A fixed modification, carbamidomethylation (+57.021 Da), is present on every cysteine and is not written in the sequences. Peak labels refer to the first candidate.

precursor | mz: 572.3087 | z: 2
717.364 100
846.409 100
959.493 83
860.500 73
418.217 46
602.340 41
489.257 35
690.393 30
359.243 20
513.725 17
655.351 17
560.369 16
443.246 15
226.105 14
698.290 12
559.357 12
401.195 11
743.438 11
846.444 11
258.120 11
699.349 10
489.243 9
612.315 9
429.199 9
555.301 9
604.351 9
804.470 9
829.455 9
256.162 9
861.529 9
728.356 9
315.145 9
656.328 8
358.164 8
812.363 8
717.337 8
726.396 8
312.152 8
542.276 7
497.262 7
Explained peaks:
315.145  internal-AWG
401.195  y3-NH3
418.217  y3
429.199  internal-EDLA
489.257  y4
542.276  b5
602.340  y5
699.349  y6-H2O
717.364  y6
726.396  b7
846.409  y7
959.493  y8
First choice: ALLEDLAWGR, probability 99%
Theoretical neutral mass: 1142.6084 Da | Intensity explained: 54% | Source protein: Cytoplasmic protein (CCNA_03433, A0A0H3CD31) | Protein's organism: Caulobacter vibrioides | Residues the ladder does not order: A1-L2, W8-R10

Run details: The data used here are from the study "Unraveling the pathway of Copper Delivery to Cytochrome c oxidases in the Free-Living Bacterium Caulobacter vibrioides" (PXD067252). Sample origin: Caulobacter vibrioides NA1000. Sample conditions: strain: NA1000; material: whole cells. Protease used: trypsin. The mass spectrometer used for acquisition was timsTOF Pro.